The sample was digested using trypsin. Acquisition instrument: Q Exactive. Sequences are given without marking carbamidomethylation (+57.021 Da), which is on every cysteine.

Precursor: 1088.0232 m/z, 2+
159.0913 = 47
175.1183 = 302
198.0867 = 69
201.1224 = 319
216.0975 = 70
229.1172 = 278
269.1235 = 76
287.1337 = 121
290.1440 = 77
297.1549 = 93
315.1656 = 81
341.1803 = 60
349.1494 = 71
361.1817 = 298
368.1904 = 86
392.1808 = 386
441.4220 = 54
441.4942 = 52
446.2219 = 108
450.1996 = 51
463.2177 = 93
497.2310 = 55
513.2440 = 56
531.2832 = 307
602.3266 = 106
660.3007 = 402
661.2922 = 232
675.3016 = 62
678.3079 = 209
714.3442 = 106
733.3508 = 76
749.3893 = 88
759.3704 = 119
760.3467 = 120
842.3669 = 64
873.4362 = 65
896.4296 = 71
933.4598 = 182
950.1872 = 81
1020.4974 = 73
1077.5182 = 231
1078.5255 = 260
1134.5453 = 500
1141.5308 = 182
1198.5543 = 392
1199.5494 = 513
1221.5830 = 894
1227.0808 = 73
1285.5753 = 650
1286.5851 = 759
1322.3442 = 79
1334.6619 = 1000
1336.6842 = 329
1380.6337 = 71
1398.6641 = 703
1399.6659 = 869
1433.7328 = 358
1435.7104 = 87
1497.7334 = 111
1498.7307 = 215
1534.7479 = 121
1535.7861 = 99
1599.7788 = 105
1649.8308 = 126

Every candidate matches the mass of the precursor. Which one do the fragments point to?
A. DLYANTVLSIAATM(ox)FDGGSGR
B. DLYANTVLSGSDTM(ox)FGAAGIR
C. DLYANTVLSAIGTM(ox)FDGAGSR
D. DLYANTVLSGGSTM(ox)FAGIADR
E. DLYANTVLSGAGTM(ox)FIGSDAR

Candidate D. How many b and y ions match? 9 for A, 10 for B, 9 for C, 16 for D and 11 for E.

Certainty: 99%
Matched peaks: {"y1": 175.1183, "y2": 290.1440, "y3": 361.1817, "y5": 531.2832, "y6": 602.3266, "y7": 749.3893, "y8": 896.4296, "y11": 1141.5308, "y12": 1198.5543, "y13": 1285.5753, "y14": 1398.6641, "y15": 1497.7334, "b2": 229.1172, "b3": 392.1808, "b4": 463.2177, "b6": 678.3079, "y12-CH4SO": 1134.5453, "y13-CH4SO": 1221.5830, "y14-CH4SO": 1334.6619, "y14-H2O": 1380.6337, "y15-CH4SO": 1433.7328, "b6-H2O": 660.3007, "b7-H2O": 759.3704, "b7-NH3": 760.3467, "b8-NH3": 873.4362, "a2": 201.1224, "ANT-H2O internal": 269.1235, "ANT internal": 287.1337, "NTV-H2O internal": 297.1549, "NTV internal": 315.1656, "YAN internal": 349.1494, "YANT internal": 450.1996, "y12 M+1": 1199.5494, "y13 M+1": 1286.5851, "y14 M+1": 1399.6659}